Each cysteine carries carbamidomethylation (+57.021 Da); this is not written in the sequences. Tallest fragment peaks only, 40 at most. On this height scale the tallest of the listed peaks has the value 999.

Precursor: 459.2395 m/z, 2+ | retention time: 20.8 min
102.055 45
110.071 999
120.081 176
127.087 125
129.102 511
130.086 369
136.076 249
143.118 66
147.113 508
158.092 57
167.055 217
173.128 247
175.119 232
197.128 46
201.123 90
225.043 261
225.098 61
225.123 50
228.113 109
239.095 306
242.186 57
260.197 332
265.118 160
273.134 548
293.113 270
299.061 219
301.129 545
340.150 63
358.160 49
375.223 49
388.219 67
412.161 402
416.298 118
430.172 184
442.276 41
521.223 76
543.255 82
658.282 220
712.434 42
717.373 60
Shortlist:
- HYELDLK, 98%
Modifications: none; Precursor error: -1.1 ppm; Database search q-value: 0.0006; Precursor neutral mass: 916.464 Da
What each peak is: immonium E 102.06, immonium H 110.07, y1-H2O 129.10, y1-NH3 130.09, immonium Y 136.08, y1 147.11, y2-H2O 242.19, y2 260.20, YE-CO internal 265.12, a2 273.13, YE internal 293.11, b2 301.13, ELD-H2O internal 340.15, ELD internal 358.16, y3 375.22, b3-H2O 412.16, b3 430.17, YELD internal 521.22, b4 543.26, b5 658.28

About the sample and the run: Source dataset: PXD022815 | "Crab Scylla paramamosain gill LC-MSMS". Organism: Scylla paramamosain. Label-free proteomics of mud crab gills to study responses to low (5 ppt) and high (33 ppt) salinity compared with 25 ppt control, after 6 hours and 10 days of exposure. Three individuals per group were sampled. The proteins were cleaved with trypsin. Recorded with HCD fragmentation (instrument: Orbitrap Fusion Lumos).